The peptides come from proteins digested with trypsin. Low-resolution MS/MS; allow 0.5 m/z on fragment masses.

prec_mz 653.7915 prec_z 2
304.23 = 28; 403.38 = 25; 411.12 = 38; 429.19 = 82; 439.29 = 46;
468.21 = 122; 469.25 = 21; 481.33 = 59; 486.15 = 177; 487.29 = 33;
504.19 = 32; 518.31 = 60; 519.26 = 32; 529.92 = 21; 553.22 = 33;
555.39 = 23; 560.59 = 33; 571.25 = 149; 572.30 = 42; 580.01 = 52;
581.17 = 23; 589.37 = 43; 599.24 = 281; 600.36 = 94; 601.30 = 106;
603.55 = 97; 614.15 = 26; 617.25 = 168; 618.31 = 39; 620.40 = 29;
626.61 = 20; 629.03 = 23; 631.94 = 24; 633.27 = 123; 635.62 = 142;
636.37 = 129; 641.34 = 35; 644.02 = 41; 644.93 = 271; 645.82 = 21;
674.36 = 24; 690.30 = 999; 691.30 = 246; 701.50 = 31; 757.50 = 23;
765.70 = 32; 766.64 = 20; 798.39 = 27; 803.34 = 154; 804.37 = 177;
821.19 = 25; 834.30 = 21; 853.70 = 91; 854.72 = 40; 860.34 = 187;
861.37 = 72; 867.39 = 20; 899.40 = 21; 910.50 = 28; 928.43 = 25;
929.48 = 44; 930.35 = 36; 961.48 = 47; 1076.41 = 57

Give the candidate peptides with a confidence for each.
{"ETDTGIGDDVER": 0.99}

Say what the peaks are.
304.23,y2
429.19,b4-H2O
486.15,b5-H2O
487.29,b5-H2O 13C
504.19,b5
518.31,y4
599.24,b6-H2O
600.36,b6-H2O 13C
617.25,b6
618.31,b6 13C
633.27,y5
644.93,precursor-H2O^2
674.36,b7
690.30,y6
691.30,y6 13C
803.34,y7
860.34,y8
861.37,y8 13C
961.48,y9
1076.41,y10

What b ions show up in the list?
b5, b6 and b7.

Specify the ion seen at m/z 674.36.
Identity of m/z 674.36: b7 - the first 7 residues (ETDTGIG), charge 1+.